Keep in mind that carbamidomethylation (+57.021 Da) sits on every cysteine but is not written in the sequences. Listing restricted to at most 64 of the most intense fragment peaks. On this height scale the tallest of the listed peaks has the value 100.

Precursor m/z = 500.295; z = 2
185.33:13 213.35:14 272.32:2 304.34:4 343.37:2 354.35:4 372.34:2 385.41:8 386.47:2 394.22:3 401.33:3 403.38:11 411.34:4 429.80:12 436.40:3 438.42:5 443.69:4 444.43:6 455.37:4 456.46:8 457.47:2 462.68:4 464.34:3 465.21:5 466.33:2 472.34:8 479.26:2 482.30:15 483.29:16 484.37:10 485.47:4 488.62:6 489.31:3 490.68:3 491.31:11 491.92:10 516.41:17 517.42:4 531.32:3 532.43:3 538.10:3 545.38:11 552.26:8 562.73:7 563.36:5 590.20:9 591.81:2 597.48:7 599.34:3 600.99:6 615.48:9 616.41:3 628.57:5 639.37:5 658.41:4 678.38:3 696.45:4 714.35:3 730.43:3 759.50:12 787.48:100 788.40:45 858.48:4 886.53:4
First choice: LVGDVLVER
Reliability: confident
Modifications: none
Formula: C44H78N12O14
Explained intensity: 48%
Cleavages seen: 7 of 8
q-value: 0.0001
From protein: Prefoldin subunit 2 (CHLRE_07g342250v5, A0A2K3DKL0)
Organism: Chlamydomonas reinhardtii
Order taken from the database: E8-R9
Annotation: a2 at 185.33, b2 at 213.35, y2 at 304.34, y3 at 403.38, p-H2O++ at 491.31, y4 at 516.41, y4 13C at 517.42, y5 at 615.48, y5 13C at 616.41, b7 at 696.45, y6 at 730.43, y7 at 787.48, y7 13C at 788.40, y8 at 886.53

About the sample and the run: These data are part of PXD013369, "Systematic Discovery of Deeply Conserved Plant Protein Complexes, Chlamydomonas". The material is from Chlamydomonas reinhardtii. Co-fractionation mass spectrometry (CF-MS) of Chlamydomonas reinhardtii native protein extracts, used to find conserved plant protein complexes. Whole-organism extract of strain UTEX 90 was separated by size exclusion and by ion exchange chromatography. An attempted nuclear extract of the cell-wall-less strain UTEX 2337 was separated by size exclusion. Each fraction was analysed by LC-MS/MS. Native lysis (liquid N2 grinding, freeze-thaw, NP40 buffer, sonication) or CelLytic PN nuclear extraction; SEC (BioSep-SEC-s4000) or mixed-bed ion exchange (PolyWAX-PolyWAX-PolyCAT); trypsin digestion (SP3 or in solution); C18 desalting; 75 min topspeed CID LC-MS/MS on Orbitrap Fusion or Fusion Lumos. Conditions of this sample: run type: fraction series; material: whole cells; fraction: 50. Proteins were proteolysed with trypsin. Fragmented using CID. Fragment masses are of low resolution, good to about 0.5 m/z.